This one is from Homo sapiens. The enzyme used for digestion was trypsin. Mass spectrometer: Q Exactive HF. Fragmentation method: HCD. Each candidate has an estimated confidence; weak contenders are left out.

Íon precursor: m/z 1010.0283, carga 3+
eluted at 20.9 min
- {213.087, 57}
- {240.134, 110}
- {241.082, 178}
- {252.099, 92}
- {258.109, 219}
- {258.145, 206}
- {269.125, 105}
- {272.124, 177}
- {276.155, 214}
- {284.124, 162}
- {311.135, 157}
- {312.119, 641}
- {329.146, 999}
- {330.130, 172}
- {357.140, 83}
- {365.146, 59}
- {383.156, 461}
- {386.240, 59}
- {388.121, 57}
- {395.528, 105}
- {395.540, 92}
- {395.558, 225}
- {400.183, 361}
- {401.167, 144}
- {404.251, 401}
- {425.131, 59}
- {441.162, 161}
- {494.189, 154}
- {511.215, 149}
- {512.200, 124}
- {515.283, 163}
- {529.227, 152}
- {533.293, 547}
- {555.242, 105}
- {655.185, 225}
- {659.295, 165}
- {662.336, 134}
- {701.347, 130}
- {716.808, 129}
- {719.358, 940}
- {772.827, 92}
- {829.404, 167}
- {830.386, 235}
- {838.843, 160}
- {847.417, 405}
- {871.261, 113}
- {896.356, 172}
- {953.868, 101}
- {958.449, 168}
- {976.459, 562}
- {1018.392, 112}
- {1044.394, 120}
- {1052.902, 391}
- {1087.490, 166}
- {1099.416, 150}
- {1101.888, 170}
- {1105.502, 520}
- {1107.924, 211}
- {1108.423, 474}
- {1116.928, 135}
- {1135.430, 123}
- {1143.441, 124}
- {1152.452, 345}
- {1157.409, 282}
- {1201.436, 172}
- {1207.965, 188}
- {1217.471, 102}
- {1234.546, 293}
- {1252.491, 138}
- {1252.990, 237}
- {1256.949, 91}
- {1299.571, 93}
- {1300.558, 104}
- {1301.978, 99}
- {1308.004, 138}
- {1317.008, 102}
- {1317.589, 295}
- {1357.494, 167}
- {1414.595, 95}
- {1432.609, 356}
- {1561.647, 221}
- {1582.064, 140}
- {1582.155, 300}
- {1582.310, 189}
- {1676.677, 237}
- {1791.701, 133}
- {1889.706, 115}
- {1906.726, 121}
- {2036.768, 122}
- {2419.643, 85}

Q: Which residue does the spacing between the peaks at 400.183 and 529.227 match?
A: Gap 129.044: glutamate (E), residue mass 129.043.

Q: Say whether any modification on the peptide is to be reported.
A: Yes. Mods: phosphorylation on S8 and phosphorylation on T15.

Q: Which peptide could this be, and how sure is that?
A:
1. AQEAEAQS(+79.97)EDDDEDT(+79.97)EEEQGEEKEK (95%)

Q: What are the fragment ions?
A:
m/z 276.155: y2
m/z 404.251: y3
m/z 533.293: y4
m/z 662.336: y5
m/z 719.358: y6
m/z 847.417: y7
m/z 976.459: y8
m/z 1105.502: y9
m/z 1234.546: y10
m/z 329.146: b3
m/z 400.183: b4
m/z 529.227: b5
m/z 258.145: y2-H2O
m/z 386.240: y3-H2O
m/z 515.283: y4-H2O
m/z 701.347: y6-H2O
m/z 829.404: y7-H2O
m/z 830.386: y7-NH3
m/z 958.449: y8-H2O
m/z 1087.490: y9-H2O
m/z 1317.589: y11-H3PO4
m/z 659.295: y11-H3PO4^2+
m/z 1432.609: y12-H3PO4
m/z 716.808: y12-H3PO4^2+
m/z 1561.647: y13-H3PO4
m/z 1676.677: y14-H3PO4
m/z 838.843: y14-H3PO4^2+
m/z 1791.701: y15-H3PO4
m/z 896.356: y15-H3PO4^2+
m/z 1906.726: y16-H3PO4
m/z 953.868: y16-H3PO4^2+
m/z 1018.392: y17-H3PO4^2+
m/z 1101.888: y18-H3PO4^2+
m/z 1201.436: y20-H3PO4^2+
m/z 311.135: b3-H2O
m/z 312.119: b3-NH3
m/z 383.156: b4-NH3
m/z 511.215: b5-H2O
m/z 512.200: b5-NH3
m/z 258.109: int QE
m/z 272.124: int AEA
m/z 330.130: int EAE
m/z 401.167: int EAEA

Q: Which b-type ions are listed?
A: b3, b4 and b5.

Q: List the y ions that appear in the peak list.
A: y2, y3, y4, y5, y6, y7, y8, y9 and y10.